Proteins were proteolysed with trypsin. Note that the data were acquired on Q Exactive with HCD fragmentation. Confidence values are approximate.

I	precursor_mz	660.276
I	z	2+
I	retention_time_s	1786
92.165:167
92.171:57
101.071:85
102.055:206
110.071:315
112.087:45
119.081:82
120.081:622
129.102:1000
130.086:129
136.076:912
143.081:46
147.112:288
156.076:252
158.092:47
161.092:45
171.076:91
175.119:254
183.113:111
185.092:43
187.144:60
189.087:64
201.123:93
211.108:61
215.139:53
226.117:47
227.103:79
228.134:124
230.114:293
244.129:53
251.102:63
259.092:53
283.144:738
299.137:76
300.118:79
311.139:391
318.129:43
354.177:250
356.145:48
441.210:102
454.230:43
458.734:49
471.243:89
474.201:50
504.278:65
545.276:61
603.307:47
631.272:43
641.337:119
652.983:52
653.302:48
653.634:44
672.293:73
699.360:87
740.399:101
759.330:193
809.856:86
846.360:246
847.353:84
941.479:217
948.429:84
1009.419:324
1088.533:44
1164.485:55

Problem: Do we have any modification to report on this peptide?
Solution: No modifications to list.

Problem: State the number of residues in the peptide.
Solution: Residues: 12.

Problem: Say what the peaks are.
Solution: 156.076 y1 +H; 354.177 y3 +PT; 441.210 y4 +S; 672.293 y7 +GSS; 759.330 y8 +S; 846.360 y9 +S; 1009.419 y10 +Y; 311.139 b2 +FY; 474.201 b3 +Y; 1164.485 b11; 299.137 y6-H2O++; 283.144 a2; 185.092 int SP; 251.102 int YS; 110.071 imm H; 120.081 imm F; 136.076 imm Y

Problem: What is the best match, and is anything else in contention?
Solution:
* FYYSSGSSSPTH, 0.99

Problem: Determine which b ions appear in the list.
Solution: b2, b3 and b11.